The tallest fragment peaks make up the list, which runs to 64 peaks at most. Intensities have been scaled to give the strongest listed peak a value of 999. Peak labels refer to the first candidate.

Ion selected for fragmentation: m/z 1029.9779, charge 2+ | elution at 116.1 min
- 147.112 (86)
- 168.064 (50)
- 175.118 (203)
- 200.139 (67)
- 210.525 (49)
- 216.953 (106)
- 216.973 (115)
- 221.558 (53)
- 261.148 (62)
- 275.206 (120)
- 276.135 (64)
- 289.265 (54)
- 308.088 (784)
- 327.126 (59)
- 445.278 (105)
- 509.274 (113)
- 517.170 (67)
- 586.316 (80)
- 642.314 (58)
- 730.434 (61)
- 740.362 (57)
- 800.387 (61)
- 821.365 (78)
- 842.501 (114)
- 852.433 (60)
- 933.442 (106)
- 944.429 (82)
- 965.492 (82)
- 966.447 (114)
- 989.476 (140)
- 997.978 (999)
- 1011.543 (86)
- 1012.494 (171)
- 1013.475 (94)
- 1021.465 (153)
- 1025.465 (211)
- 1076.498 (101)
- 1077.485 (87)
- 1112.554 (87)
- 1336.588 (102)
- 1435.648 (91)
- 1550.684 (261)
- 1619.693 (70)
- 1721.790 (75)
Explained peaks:
147.11  y1
275.21  y2
445.28  y4-64
509.27  y4
642.31  b6
944.43  b8-17
997.98  precursor-64(2+)
1021.47  precursor-17(2+)
1076.50  b9
1336.59  b11
1435.65  b12
1550.68  b13
1619.69  b14-18
Best candidate: LAEQAERYDEMVDSM[Oxidation]KK (prob. 0.90)
Modifications: oxidation on M15
Calculated mass: 2057.9398 Da
Mass error: +0.7 ppm
Protein match: 14-3-3 protein epsilon (ywhae1, Q7ZW20)
Residues: 13-29
Observed mass: 2057.941 Da

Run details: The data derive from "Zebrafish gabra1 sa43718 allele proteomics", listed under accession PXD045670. This one is from Danio rerio. Recorded for this sample: material: whole brain homogenate. The protease used was trypsin. The peptides were measured on Q Exactive.